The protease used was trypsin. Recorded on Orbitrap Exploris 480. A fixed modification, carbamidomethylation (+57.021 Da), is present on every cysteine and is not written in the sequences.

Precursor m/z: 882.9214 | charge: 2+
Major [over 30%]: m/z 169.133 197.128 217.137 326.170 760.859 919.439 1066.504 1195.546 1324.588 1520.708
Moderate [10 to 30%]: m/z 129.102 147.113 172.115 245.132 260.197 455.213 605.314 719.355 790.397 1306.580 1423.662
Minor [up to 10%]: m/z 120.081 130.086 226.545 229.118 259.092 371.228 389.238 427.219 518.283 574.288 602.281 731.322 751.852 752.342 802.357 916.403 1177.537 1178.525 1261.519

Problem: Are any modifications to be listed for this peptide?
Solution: Nope.

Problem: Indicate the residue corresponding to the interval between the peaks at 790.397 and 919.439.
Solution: The spacing comes out at 129.042. That corresponds to glutamate (E), residue mass 129.043.

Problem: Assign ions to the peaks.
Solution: 147.113 (y1); 260.197 (y2); 389.238 (y3); 518.283 (y4); 605.314 (y5); 719.355 (y6); 790.397 (y7); 919.439 (y8); 1066.504 (y9); 1195.546 (y10); 1324.588 (y11); 1423.662 (y12); 1520.708 (y13); 760.859 (y13^2+); 245.132 (b2); 129.102 (y1-H2O); 130.086 (y1-NH3); 371.228 (y3-H2O); 1177.537 (y10-H2O); 1178.525 (y10-NH3); 1306.580 (y11-H2O); 751.852 (y13-H2O^2+); 752.342 (y13-NH3^2+); 217.137 (a2); 169.133 (int. PV-CO); 197.128 (int. PV); 229.118 (int. VE); 259.092 (int. EE); 326.170 (int. PVE); 455.213 (int. PVEE); 602.281 (int. PVEEF); 731.322 (int. PVEEFE); 120.081 (Imm-F)

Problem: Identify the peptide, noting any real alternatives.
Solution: MIPVEEFEANSEEIK
ID confidence: 99%

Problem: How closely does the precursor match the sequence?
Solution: The theoretical value, m/z 882.9217, yields a relative error of -0.3 ppm.